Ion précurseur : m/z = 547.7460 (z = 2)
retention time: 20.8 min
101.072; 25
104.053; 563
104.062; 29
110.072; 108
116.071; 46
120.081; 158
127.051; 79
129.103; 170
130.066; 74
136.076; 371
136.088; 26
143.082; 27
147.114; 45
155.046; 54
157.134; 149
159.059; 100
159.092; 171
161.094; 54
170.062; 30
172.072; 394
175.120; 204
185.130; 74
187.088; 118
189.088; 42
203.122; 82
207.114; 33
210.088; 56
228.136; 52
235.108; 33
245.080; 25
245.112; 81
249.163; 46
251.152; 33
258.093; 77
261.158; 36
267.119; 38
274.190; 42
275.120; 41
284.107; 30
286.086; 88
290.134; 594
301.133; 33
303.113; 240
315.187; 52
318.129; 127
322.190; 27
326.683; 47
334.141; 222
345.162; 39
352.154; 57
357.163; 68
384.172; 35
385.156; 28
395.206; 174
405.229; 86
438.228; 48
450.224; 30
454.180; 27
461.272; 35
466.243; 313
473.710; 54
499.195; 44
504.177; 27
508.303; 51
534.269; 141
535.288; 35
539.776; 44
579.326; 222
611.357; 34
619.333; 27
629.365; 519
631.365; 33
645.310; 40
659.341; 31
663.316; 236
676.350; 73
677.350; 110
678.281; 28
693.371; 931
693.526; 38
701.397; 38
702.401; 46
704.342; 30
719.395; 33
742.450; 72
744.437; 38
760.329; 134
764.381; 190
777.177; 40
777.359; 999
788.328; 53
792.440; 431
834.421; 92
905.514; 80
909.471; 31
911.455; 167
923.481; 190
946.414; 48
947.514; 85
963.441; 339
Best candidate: MWNEEMVR
Estimated probability: 0.99
Not ruled out: none found
PTMs: none
Elemental formula: C46H71N13O14S2
Monoisotopic mass: 1093.4685 Da
Intensity explained: 32%
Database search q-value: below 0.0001
Protein: Ribosomal RNA small subunit methyltransferase G (rsmG, A0A8S0Y1Q6)
Residues: 1-8
Organism: Acididesulfobacillus acetoxydans
Observed mass: 1093.477 Da
Annotated peaks:
  104.053 M immonium
  159.092 W immonium
  175.120 y(1)
  274.190 y(2)
  290.134 a(2)
  318.129 b(2)
  405.229 y(3)
  473.710 y(7)-NH3^2+
  504.177 int. NEEM
  534.269 y(4)
  645.310 y(5)-H2O
  663.316 y(5)
  760.329 y(6)-NH3
  777.359 y(6)
  946.414 y(7)-NH3
  963.441 y(7)
Further peaks fit a co-eluting peptide: GNMVNLAGYR, 2+, precursor 547.78. Ions: b(2) 172.072, b(3) 303.113, y(3) 395.206, y(4) 466.243, y(5) 579.326, y(6) 693.371, y(7) 792.440, y(8) 923.481

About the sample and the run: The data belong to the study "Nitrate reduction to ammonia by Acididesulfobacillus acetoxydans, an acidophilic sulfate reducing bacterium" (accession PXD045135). Sample origin: Acididesulfobacillus acetoxydans. Sample conditions: strain: DSM 29876; material: cells; medium: anoxic basal medium with glycerol and yeast extract; time: mid-exponential phase; treatment: nitrate as electron acceptor (20 mM nitrate). The peptides come from proteins digested with trypsin. Fragmentation was carried out by HCD, with Orbitrap Exploris 480 as the instrument.